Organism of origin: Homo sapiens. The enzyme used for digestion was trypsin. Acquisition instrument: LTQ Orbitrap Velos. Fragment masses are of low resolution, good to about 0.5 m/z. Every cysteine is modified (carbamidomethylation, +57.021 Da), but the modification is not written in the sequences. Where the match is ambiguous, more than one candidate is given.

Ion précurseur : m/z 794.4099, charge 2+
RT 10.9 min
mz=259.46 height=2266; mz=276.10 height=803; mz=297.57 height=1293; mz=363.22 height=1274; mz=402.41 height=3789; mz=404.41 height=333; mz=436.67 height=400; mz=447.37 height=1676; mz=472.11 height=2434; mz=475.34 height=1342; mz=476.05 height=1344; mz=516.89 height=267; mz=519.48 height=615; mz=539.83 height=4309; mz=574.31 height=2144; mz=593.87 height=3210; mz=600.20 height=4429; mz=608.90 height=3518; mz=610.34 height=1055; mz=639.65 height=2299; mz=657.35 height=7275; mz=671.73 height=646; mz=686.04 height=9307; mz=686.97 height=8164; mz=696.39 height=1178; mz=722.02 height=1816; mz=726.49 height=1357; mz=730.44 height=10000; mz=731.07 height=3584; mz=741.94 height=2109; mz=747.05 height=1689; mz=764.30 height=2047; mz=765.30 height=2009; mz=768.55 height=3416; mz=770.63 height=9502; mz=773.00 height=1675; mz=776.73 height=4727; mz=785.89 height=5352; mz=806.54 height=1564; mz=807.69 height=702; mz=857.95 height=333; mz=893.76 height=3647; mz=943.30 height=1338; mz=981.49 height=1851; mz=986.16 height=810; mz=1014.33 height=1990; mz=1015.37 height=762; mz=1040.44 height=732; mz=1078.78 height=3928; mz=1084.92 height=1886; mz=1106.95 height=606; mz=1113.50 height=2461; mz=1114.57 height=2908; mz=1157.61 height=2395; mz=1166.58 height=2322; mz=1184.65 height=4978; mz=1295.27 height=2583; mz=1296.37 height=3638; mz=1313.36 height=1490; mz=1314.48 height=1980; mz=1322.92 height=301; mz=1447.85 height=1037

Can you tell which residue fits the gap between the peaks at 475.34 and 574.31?
Gap 98.97: valine (V), residue mass 99.07.

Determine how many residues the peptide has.
14 residues long.

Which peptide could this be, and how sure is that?
HHFRVEHAVAEGAK, probability 98%

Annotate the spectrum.
447.37: y9-H2O²⁺
475.34: y5
574.31: y6
657.35: y12²⁺ or b11²⁺
686.04: b12²⁺
764.30: y8-H2O
806.54: b6
807.69: b6 13C
943.30: b7
1014.33: b8
1015.37: b8 13C
1113.50: b9
1166.58: y11 or b10-H2O
1184.65: b10

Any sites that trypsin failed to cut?
The sequence shows 1: after R4.